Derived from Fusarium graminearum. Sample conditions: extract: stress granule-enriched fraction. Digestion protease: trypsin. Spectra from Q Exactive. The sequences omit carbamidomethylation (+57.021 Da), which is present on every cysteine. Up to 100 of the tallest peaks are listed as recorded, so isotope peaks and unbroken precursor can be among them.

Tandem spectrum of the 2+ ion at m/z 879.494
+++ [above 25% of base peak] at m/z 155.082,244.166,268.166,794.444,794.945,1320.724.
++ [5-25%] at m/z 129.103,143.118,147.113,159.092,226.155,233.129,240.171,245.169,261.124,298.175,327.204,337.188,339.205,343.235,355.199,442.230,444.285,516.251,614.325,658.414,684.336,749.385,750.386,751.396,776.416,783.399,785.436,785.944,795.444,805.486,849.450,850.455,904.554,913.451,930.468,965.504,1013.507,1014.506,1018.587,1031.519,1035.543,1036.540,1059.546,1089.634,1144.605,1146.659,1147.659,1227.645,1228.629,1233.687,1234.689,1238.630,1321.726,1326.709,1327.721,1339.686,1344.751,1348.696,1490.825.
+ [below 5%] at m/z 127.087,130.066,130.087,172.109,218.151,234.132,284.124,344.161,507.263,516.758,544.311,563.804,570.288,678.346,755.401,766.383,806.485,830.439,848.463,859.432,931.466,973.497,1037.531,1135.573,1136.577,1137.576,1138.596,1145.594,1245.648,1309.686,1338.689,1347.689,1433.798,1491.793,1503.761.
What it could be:
  AVPGLSSGANVFTLTVPK (firm, 99%)
Modified residues: none; Chemical formula: C80H132N20O24; Theoretical neutral mass: 1756.9723 Da; Share of listed intensity explained: 59%; Backbone bonds with an ion: 15 of 17
What each peak is: y2 (244.166), y16^2 (794.444), y16^2 M+1 (794.945), int(PG) (155.082), y13 (1320.724), b3 (268.166), int(PGLS) (355.199), y13 M+1 (1321.726), y12 (1233.687), y7 (805.486), y16-H2O^2 (785.436), y11 (1146.659), y1-H2O (129.103), y1 (147.113), y2-H2O (226.155), y16^2 M+2 (795.444), a2 (143.118), y15 (1490.825), y6 (658.414), y9 (1018.587), y12 M+1 (1234.689), y16-H2O^2 M+1 (785.944), y8 (904.554), y11 M+1 (1147.659), y2 M+1 (245.169), a3 (240.171), int(TVP) (298.175), y3 (343.235), int(PGLSS) (442.230), y4 (444.285), y10 (1089.634), y1-NH3 (130.087), int(PG-CO) (127.087), y7 M+1 (806.485), y14 (1433.798)